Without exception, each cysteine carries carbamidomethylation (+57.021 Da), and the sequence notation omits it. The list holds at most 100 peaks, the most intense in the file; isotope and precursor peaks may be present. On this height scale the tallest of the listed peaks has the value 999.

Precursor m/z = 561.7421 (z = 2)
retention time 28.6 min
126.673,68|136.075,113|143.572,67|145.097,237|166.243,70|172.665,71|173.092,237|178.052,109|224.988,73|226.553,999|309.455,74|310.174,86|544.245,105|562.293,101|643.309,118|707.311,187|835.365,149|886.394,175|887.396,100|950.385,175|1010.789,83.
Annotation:
* 310.174 = y2 +YK
* 544.245 = y4 +SM(ox)
* 707.311 = y5 +Y
* 835.365 = y7 +GA
* 950.385 = y8 +D
* 173.092 = b2 +AT
* 643.309 = y5-CH4SO
* 886.394 = y8-CH4SO
* 145.097 = a2
* 136.075 = immonium Y
* 887.396 = y8-CH4SO isotope
Proposed peptides:
1. ATDGAYSM(ox)YK: confident, 99%
Modifications: oxidation on M8
Formula: C48H71N11O18S
Precursor neutral mass: 1121.470 Da
Order not shown by the fragments: A1-T2, G4-A5, S7-M8, Y9-K10

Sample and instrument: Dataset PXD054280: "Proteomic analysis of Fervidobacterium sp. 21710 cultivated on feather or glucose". Experimental condition: organism: Fervidobacterium sp; strain: DSM 21710; genome: CP126500. Digestion was done with trypsin. Acquisition instrument: Orbitrap Exploris 480.